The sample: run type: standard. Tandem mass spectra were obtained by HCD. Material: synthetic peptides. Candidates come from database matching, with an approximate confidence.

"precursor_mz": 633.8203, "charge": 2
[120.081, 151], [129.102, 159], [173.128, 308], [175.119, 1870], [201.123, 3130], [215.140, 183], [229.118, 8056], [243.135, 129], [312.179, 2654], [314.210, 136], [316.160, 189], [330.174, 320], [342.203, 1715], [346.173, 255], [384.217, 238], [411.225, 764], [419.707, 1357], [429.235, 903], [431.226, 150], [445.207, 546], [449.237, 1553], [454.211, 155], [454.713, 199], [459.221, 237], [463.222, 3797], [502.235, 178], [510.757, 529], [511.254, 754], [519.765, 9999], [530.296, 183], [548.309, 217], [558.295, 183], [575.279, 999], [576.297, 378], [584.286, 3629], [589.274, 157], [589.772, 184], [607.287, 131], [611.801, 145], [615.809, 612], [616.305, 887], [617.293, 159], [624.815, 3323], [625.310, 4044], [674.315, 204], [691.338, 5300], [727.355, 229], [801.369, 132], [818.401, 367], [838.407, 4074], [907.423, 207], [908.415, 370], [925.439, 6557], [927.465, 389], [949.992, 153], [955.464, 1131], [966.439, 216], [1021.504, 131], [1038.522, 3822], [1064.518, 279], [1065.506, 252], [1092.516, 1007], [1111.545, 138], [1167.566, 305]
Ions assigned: y(1) 175.119 | y(2) 312.179 | y(3) 449.237 | y(6) 691.338 | y(6)++ 346.173 | y(7) 838.407 | y(7)++ 419.707 | y(8) 925.439 | y(8)++ 463.222 | y(9) 1038.522 | y(9)++ 519.765 | y(10) 1167.566 | y(10)++ 584.286 | b(2) 229.118 | b(3) 342.203 | b(4) 429.235 | b(5) 576.297 | b(8) 818.401 | b(9) 955.464 | b(10) 1092.516 | y(3)-H2O 431.226 | y(5)-NH3 617.293 | y(6)-NH3 674.315 | y(8)-H2O 907.423 | y(8)-NH3 908.415 | y(8)-NH3++ 454.713 | y(9)-NH3 1021.504 | y(9)-H2O++ 510.757 | y(9)-NH3++ 511.254 | y(10)-H2O++ 575.279 | b(4)-H2O 411.225 | b(5)-H2O 558.295 | a(2) 201.123 | a(3) 314.210 | a(5) 548.309 | a(9) 927.465 | parent-H2O++ 624.815 | parent-NH3++ 625.310 | int(EL-CO) 215.140 | int(EL) 243.135 | imm(F) 120.081
Suggested sequence: VELSFGNAHHR
Confidence: 99%
Modified residues: none; Mass error: -0.4 ppm; Observed mass: 1265.626 Da